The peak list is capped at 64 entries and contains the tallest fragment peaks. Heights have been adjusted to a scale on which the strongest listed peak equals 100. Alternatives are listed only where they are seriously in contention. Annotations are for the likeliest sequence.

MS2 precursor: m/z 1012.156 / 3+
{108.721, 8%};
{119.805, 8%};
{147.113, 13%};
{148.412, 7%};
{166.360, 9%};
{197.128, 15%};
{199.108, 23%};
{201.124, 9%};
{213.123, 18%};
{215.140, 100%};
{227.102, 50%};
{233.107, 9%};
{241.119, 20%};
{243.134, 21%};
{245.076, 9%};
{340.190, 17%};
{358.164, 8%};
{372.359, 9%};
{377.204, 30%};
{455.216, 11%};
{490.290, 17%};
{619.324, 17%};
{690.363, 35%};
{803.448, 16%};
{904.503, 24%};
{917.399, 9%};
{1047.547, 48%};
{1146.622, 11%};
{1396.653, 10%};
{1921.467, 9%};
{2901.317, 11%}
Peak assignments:
y1 +K	147.113
y3 +TE	377.204
y4 +L	490.290
y5 +E	619.324
y6 +A	690.363
y7 +L	803.448
y8 +T	904.503
y9 +E(me)	1047.547
y10 +V	1146.622
y24^2	1396.653
b2 +EL	243.134
b3 +P	340.190
a2	215.140
int PE-CO	199.108
int PE	227.102
int DE	245.076
int PELD	455.216
Proposed peptide: ELPELDDEFAKDIDEEVE(me)TLAELTEK - 40%

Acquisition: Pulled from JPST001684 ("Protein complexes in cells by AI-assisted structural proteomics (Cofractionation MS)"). The sample is from Bacillus subtilis subsp. subtilis str. 168. Conditions of this sample: strain: 168. Digestion protease: trypsin. The measurements were made on Q Exactive.